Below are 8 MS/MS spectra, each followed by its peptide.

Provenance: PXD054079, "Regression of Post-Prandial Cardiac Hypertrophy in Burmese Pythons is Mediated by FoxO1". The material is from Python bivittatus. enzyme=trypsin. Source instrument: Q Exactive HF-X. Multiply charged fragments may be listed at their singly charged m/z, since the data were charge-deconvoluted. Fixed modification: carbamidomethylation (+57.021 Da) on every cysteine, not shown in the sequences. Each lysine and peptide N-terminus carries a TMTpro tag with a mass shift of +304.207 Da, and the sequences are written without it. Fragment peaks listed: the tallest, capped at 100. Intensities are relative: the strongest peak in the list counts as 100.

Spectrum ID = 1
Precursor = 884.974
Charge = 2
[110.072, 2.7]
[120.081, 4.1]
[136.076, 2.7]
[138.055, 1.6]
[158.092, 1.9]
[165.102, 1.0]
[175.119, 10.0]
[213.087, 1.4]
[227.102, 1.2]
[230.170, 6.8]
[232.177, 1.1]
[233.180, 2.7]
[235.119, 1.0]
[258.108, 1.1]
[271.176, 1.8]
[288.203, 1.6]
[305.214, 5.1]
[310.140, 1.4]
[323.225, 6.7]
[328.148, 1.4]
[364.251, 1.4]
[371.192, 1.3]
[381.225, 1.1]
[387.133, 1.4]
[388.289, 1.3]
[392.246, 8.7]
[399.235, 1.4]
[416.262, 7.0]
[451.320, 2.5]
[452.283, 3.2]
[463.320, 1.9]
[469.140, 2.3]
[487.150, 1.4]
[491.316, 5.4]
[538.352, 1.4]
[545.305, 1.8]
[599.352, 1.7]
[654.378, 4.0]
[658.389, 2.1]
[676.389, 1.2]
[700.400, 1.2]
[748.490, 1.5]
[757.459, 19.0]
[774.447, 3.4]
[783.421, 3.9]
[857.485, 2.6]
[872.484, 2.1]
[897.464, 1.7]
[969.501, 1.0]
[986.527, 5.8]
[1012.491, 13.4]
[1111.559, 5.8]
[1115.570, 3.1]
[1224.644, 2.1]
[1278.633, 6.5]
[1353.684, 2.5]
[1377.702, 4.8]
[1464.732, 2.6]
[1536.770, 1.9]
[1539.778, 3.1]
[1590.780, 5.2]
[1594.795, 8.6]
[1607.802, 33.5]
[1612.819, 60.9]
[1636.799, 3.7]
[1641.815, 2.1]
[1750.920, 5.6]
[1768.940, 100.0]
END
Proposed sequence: SVYENDVLEQLR
Estimated probability: 99%
Theoretical neutral mass: 1767.9328 Da; Source protein: Regulation of nuclear pre-mRNA domain-containing protein 1A (RPRD1A, A0A9F2QXK2); Location: 143-154
Fragment assignments:
136.076 → imm. Y
158.092 → y1-NH3
175.119 → y1
271.176 → y2-NH3
288.203 → y2
305.214 → tag ion
364.251 → a1
371.192 → internal-LEQ
392.246 → b1
399.235 → y3-NH3
416.262 → y3
463.320 → a2
491.316 → b2
545.305 → y4
654.378 → b3
658.389 → y5
757.459 → y6
783.421 → b4
872.484 → y7
897.464 → b5
969.501 → y8-NH3
986.527 → y8
1012.491 → b6
1111.559 → b7
1115.570 → y9
1224.644 → b8
1278.633 → y10
1353.684 → b9
1377.702 → y11
1768.940 → precursor

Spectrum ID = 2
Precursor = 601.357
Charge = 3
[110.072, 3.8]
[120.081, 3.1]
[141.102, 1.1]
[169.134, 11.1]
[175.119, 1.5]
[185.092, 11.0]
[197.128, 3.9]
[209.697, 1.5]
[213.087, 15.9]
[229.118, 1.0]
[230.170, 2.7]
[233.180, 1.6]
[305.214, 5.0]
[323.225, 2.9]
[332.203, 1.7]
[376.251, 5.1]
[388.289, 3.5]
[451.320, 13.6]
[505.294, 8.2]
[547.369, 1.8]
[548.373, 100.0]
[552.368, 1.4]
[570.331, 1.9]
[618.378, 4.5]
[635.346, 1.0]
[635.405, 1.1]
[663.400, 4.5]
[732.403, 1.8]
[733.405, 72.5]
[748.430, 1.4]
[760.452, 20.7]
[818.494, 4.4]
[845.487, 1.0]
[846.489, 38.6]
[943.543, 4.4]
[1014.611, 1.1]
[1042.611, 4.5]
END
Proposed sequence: AELDIPVPDPK
Estimated probability: 99%
Theoretical neutral mass: 1801.0482 Da; Source protein: Proteasome activator complex subunit 1 (PSME1, A0A9F3QSS2); Location: 47-57
Fragment assignments:
169.134 → internal-PV-CO
185.092 → internal-PD-CO
197.128 → internal-PV
213.087 → internal-PD
229.118 → internal-LD
305.214 → tag ion
332.203 → y3++
376.251 → b1
451.320 → y1
505.294 → b2
548.373 → y2
618.378 → b3
663.400 → y3
733.405 → b4
760.452 → y4
818.494 → a5
846.489 → b5
943.543 → b6
1014.611 → a7
1042.611 → b7

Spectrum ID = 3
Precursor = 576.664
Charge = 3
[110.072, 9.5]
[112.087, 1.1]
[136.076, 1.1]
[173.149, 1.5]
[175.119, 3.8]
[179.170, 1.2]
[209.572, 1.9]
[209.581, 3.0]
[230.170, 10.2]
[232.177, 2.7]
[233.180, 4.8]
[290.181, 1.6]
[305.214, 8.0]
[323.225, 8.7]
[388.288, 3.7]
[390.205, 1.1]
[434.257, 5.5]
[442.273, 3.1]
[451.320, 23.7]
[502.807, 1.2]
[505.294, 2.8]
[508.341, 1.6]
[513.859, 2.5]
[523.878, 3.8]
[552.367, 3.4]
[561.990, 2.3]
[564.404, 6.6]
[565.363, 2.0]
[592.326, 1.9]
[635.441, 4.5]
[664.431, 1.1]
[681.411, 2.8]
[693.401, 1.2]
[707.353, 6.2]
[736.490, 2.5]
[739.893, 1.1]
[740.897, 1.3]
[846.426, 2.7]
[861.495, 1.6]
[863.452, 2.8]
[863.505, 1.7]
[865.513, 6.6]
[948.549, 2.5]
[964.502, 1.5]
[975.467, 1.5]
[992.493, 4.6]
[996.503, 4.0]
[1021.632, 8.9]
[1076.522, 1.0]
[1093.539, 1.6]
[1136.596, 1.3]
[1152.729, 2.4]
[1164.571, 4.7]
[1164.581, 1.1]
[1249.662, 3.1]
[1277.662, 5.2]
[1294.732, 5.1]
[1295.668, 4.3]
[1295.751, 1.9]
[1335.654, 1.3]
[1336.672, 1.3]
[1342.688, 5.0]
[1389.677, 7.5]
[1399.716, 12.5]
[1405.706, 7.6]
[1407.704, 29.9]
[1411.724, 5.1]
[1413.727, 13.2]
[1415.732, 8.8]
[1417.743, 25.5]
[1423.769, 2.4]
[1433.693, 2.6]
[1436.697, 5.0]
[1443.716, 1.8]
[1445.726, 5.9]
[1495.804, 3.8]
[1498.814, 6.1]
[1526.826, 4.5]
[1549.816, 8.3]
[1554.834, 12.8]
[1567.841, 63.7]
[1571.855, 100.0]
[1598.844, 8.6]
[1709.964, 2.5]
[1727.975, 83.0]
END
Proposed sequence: EASDRETAIK
Estimated probability: 90%
Theoretical neutral mass: 1726.9711 Da; Source protein: DEP domain-containing mTOR-interacting protein isoform X1 (DEPTOR, A0A9F5IRX5); Location: 129-138
Fragment assignments:
112.087 → imm. R-NH3
305.214 → tag ion
434.257 → b1
451.320 → y1
502.807 → y6-NH3++
505.294 → b2
564.404 → y2
592.326 → b3
635.441 → y3
707.353 → b4
736.490 → y4
846.426 → b5-NH3
863.452 → b5
964.502 → a6
975.467 → b6-NH3
992.493 → b6
1021.632 → y6
1076.522 → b7-NH3
1093.539 → b7
1164.581 → b8
1249.662 → a9
1277.662 → b9
1294.732 → y9
1727.975 → precursor

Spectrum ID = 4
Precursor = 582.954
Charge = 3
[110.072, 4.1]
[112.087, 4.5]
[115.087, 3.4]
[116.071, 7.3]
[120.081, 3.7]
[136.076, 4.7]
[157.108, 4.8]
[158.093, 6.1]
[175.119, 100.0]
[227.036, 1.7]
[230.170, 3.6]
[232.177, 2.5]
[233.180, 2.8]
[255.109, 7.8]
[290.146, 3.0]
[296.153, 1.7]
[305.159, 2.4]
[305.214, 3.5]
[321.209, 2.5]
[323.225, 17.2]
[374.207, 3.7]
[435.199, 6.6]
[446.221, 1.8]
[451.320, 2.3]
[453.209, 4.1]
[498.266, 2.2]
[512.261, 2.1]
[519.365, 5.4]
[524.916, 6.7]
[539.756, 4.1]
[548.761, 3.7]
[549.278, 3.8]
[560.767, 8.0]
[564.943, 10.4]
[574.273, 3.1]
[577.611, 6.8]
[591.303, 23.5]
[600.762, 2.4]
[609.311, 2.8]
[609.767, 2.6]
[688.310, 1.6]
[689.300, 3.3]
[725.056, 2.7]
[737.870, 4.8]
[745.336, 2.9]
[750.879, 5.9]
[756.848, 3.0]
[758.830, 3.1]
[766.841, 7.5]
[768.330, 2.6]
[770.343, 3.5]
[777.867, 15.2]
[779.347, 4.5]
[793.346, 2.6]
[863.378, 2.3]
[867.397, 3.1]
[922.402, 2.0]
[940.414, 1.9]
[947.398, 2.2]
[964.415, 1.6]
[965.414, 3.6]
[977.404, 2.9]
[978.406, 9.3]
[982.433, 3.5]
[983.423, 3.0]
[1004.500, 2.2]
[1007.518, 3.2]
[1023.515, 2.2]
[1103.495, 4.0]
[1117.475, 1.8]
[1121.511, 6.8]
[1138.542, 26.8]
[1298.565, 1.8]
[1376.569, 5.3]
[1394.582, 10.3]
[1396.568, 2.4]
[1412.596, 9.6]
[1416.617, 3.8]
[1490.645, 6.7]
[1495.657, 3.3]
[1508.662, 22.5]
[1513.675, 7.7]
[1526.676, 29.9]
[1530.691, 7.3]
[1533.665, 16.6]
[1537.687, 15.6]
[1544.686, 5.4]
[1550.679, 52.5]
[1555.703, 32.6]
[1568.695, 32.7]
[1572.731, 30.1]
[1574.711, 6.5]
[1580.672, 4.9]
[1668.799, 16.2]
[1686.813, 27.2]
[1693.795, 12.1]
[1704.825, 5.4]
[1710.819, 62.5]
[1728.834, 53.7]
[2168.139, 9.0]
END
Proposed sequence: GGGDRFEDRYDR
Estimated probability: 99%
Theoretical neutral mass: 1745.8406 Da; Source protein: Eukaryotic translation initiation factor 4B (EIF4B, A0A9F2R388); Location: 294-305
Fragment assignments:
112.087 → imm. R-NH3
120.081 → imm. F
136.076 → imm. Y
157.108 → y1-H2O
158.093 → y1-NH3
175.119 → y1
290.146 → y2
296.153 → y4-H2O++
305.159 → y4++
305.214 → tag ion
374.207 → b5++
435.199 → y3-H2O
453.209 → y3
512.261 → b7++
560.767 → b8-H2O++
591.303 → b4
609.311 → y4
777.867 → b11-H2O++
982.433 → y7-H2O
983.423 → y7-NH3
1023.515 → b7
1121.511 → b8-NH3
1138.542 → b8
1555.703 → b11-NH3
1572.731 → b11

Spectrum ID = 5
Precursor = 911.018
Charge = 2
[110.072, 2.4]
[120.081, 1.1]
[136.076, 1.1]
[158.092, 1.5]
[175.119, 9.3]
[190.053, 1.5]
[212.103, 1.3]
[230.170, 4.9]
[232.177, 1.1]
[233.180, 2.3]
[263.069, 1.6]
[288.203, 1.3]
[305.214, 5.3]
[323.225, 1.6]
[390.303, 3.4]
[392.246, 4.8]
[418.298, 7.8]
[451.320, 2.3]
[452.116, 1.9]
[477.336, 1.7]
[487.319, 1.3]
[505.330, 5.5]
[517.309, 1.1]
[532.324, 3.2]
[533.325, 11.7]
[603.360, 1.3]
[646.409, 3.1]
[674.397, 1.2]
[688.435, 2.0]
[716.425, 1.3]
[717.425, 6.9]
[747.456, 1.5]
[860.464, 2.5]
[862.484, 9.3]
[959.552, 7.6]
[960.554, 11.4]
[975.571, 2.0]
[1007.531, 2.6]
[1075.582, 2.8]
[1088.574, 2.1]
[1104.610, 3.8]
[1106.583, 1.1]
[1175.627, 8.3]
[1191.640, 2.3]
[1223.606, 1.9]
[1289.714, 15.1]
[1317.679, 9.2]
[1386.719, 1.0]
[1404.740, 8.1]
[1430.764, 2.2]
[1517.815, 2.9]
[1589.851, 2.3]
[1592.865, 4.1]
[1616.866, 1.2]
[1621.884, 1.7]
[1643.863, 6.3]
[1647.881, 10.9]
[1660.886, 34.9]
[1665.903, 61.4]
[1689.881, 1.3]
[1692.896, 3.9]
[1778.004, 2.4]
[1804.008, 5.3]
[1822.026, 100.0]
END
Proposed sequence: LDITDLESIQTLR
Estimated probability: 99%
Theoretical neutral mass: 1820.0216 Da; Source protein: carbonyl reductase (NADPH) (LOC103066276, A0A9F2N6T7); Location: 61-73
Fragment assignments:
158.092 → y1-NH3
175.119 → y1
288.203 → y2
305.214 → tag ion
390.303 → a1
418.298 → b1
505.330 → a2
517.309 → y4
533.325 → b2
646.409 → b3
717.425 → y6
747.456 → b4
862.484 → b5
959.552 → y8
975.571 → b6
1104.610 → b7
1175.627 → y10
1191.640 → b8
1386.719 → y12-NH3

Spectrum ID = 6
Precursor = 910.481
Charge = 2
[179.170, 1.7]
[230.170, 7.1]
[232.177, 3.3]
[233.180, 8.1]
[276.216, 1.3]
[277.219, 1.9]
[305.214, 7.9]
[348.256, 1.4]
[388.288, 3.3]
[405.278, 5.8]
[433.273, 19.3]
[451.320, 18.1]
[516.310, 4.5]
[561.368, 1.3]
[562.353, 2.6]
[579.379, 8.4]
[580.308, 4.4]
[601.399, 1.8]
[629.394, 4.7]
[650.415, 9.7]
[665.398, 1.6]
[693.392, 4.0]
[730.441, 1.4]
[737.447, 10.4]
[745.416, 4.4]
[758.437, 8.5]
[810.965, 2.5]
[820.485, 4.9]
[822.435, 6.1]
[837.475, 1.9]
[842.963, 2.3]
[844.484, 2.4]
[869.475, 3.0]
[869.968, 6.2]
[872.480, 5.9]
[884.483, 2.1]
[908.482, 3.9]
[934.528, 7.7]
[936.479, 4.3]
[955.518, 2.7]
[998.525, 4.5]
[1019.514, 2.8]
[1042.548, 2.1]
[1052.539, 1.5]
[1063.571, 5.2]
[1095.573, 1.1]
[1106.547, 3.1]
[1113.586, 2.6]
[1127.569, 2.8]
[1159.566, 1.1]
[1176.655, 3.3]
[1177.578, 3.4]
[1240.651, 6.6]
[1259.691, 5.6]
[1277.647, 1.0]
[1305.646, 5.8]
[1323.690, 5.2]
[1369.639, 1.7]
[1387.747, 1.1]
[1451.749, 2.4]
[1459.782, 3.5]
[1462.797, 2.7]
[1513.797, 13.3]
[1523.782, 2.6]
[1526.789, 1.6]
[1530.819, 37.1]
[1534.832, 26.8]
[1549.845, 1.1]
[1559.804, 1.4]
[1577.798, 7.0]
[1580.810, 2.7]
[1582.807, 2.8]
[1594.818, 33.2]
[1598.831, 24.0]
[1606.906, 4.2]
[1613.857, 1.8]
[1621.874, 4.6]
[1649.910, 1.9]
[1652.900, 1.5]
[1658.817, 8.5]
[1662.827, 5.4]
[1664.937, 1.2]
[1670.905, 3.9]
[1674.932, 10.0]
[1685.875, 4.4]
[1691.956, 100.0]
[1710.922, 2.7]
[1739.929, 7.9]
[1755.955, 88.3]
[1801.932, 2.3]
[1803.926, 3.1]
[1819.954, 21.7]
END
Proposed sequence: QM[Oxidation]LENM[Oxidation]SAQK
Estimated probability: 99%
Theoretical neutral mass: 1818.9465 Da; Source protein: Synaptopodin 2-like protein (SYNPO2L, A0A9F2WL63); Location: 359-368
Fragment assignments:
305.214 → tag ion
405.278 → a1
433.273 → b1
451.320 → y1
516.310 → b2-CH4SO
561.368 → y2-H2O
562.353 → y2-NH3
579.379 → y2
580.308 → b2
629.394 → b3-CH4SO
650.415 → y3
665.398 → a3
693.392 → b3
737.447 → y4
758.437 → b4-CH4SO
820.485 → y5-CH4SO
822.435 → b4
872.480 → b5-CH4SO
884.483 → y5
908.482 → a5
934.528 → y6-CH4SO
936.479 → b5
998.525 → y6
1019.514 → b6-CH4SO
1063.571 → y7-CH4SO
1106.547 → b7-CH4SO
1127.569 → y7
1176.655 → y8-CH4SO
1177.578 → b8-CH4SO
1240.651 → y8
1305.646 → b9-CH4SO
1323.690 → y9-CH4SO
1369.639 → b9
1819.954 → precursor

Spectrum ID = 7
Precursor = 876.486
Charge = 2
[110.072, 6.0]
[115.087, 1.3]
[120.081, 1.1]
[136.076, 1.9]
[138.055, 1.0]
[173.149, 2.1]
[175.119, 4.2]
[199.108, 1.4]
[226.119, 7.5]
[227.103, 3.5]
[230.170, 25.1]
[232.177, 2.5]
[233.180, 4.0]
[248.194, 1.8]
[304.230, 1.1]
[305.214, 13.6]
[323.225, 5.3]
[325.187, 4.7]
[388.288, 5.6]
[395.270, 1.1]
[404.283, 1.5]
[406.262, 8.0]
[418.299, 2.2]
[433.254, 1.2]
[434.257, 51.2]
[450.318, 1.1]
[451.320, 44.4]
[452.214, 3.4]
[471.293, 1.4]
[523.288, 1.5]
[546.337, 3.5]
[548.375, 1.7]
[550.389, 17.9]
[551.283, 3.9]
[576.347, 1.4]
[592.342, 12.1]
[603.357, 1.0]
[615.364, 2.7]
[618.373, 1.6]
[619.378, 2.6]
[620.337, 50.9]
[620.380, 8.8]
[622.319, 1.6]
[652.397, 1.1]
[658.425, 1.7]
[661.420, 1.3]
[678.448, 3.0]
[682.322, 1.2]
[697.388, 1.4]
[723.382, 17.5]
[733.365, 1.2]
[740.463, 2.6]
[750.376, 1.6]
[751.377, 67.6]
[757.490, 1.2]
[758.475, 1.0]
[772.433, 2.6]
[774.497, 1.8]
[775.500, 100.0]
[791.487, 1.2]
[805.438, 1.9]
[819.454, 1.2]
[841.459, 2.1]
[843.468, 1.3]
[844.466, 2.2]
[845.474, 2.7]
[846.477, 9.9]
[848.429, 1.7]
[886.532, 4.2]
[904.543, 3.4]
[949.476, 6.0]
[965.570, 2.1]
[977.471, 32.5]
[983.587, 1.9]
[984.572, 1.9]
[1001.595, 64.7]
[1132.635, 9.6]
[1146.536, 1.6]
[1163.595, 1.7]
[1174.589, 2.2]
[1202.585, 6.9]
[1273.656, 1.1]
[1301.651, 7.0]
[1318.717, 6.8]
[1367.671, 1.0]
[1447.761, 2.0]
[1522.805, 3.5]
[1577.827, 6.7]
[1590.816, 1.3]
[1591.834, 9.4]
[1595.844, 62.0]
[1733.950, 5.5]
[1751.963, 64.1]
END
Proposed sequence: EWMPEPQVK
Estimated probability: 99%
Theoretical neutral mass: 1750.9573 Da; Source protein: Supervillin isoform X1 (SVIL, A0A9F5IXR4); Location: 566-574
Fragment assignments:
199.108 → internal-PE-CO
226.119 → internal-PQ
227.103 → internal-PE
305.214 → tag ion
325.187 → internal-PQV
406.262 → a1
434.257 → b1
451.320 → y1
452.214 → internal-PEPQ
550.389 → y2
551.283 → internal-PEPQV
592.342 → a2
620.337 → b2
661.420 → y3-NH3
678.448 → y3
723.382 → a3
733.365 → b3-H2O
751.377 → b3
757.490 → y4-H2O
758.475 → y4-NH3
775.500 → y4
848.429 → b4
886.532 → y5-H2O
904.543 → y5
949.476 → a5
977.471 → b5
983.587 → y6-H2O
984.572 → y6-NH3
1001.595 → y6
1132.635 → y7
1174.589 → a7
1202.585 → b7
1273.656 → a8
1301.651 → b8
1318.717 → y8
1751.963 → precursor

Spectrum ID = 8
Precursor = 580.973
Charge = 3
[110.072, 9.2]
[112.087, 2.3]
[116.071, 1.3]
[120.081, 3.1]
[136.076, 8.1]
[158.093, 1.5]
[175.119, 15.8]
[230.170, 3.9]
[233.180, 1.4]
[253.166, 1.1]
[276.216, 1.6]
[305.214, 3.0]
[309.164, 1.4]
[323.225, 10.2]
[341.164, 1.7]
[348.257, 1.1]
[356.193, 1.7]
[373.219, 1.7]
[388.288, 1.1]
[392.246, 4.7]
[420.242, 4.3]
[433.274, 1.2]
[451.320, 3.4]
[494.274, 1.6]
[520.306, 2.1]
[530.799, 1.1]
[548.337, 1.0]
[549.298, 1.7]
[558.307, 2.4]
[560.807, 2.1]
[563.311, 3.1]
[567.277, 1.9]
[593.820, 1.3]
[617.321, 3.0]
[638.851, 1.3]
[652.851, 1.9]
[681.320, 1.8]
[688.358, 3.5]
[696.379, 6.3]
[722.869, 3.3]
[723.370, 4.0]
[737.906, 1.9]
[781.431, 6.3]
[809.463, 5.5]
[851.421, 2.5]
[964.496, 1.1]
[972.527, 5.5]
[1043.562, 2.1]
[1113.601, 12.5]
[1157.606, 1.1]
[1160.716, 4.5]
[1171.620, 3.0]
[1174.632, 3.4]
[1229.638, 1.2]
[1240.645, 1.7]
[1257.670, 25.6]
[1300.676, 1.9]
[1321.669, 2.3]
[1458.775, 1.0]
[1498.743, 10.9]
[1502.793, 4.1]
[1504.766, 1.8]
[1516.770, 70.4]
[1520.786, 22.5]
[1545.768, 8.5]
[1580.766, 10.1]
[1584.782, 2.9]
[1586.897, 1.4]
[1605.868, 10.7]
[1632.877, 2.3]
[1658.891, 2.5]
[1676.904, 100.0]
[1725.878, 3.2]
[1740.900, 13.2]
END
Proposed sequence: DM[Oxidation]NAYIRPSPTR
Estimated probability: 90%
Theoretical neutral mass: 1739.8949 Da; Source protein: Methylmalonic aciduria type A protein, mitochondrial isoform X1 (MMAA, A0A9F2R6S9); Location: 202-213
Fragment assignments:
112.087 → imm. R-NH3
136.076 → imm. Y
158.093 → y1-NH3
175.119 → y1
305.214 → tag ion
356.193 → y3-NH3
373.219 → y3
392.246 → a1
420.242 → b1
530.799 → y9++
567.277 → b2
617.321 → b3-CH4SO
681.320 → b3
688.358 → b4-CH4SO
696.379 → y6-NH3
809.463 → y7-NH3
851.421 → b5-CH4SO
972.527 → y8-NH3
1043.562 → y9-NH3
1157.606 → y10-NH3
1174.632 → y10
1257.670 → y11-CH4SO
1321.669 → y11
1502.793 → b11-CH4SO
1740.900 → precursor